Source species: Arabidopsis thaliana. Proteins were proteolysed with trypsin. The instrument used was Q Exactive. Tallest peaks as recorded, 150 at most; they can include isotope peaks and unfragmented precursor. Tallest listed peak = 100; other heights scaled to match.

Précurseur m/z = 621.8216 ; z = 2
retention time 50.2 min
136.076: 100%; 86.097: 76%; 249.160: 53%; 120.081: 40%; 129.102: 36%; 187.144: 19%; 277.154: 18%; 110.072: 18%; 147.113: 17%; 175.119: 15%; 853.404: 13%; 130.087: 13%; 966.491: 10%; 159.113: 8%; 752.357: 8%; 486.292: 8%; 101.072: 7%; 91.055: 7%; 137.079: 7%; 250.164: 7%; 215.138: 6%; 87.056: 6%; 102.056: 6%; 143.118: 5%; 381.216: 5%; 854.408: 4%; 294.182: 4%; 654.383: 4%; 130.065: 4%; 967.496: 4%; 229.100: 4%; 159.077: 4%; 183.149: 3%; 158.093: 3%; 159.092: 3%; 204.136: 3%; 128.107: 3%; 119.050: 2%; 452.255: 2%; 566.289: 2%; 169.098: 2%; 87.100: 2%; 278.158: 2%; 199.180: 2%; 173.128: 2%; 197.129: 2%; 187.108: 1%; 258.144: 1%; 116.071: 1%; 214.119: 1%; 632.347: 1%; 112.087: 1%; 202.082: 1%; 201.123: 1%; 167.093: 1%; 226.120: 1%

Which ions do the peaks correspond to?
147.11 y1 +K
294.18 y2 +F
381.22 y3 +S
452.26 y4 +A
566.29 y5 +N
752.36 y7 +GE
853.40 y8 +T
966.49 y9 +L
277.15 b2 +YL
129.10 y1-H2O
130.09 y1-NH3
249.16 a2
159.08 int TG
187.14 int LT-CO
197.13 int LT-H2O
215.14 int LT
86.10 imm(L/I)
87.06 imm(N)
102.06 imm(E)
120.08 imm(F)
136.08 imm(Y)
87.10 imm(L/I)+i
137.08 imm(Y)+i
250.16 a2+i
278.16 b2+i
854.41 y8+i
967.50 y9+i

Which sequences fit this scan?
YLLTGENASFK
Conf.: 99%

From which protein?
RNA helicase (AXX17_At4g38160, A0A178US90), residues 792 to 802 (other genes whose proteins hold it: 3).

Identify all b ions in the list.
b2.